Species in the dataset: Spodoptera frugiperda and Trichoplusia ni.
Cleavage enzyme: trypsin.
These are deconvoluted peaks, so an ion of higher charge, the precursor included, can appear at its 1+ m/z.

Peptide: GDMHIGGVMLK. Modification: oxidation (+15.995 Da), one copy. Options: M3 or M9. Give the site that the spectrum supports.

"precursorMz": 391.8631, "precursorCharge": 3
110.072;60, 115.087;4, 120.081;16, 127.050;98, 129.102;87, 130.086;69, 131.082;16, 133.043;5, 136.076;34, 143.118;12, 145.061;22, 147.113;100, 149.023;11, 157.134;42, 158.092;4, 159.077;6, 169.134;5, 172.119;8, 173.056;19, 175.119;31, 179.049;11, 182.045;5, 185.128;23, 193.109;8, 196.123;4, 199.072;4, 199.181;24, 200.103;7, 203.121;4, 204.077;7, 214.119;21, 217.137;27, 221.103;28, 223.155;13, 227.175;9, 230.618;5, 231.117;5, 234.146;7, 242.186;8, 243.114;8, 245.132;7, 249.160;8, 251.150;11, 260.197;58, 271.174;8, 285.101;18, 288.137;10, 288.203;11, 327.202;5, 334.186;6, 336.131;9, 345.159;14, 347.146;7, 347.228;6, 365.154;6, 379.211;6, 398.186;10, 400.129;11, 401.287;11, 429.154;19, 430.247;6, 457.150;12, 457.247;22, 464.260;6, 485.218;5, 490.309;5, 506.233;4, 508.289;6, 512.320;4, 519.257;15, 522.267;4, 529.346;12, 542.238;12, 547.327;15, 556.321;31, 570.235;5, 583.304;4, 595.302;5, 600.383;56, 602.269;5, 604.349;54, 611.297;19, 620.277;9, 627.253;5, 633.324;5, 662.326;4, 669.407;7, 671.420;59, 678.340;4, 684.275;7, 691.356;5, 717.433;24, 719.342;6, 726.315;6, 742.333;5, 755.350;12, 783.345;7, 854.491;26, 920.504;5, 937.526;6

Position of the modification: M3. Written out: GDM[Oxidation]HIGGVMLK. Putting the modification on M3 matches y6 at 604.349, y7 at 717.433 and y8 at 854.491; putting it on M9 does not.

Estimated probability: 99%
Peak labels:
147.113 → y1
129.102 → y1-H2O
130.086 → y1-NH3
110.072 → imm H
260.197 → y2
604.349 → y6
854.491 → y8
717.433 → y7
145.061 → a2
214.119 → internal-GGV
173.056 → b2
429.154 → a4
547.327 → y5
345.159 → internal-GGVM
457.150 → b4
542.238 → a5
755.350 → a8
400.129 → internal-DM[Oxidation]H
398.186 → internal-M[Oxidation]HI
288.137 → internal-GVM
620.277 → b7-CH4SO
242.186 → y2-H2O
684.275 → b7
783.345 → b8
937.526 → y9-CH4SO
570.235 → b5
327.202 → internal-IGGV
627.253 → b6
490.309 → y4
196.123 → y3²⁺
506.233 → b5-CH4SO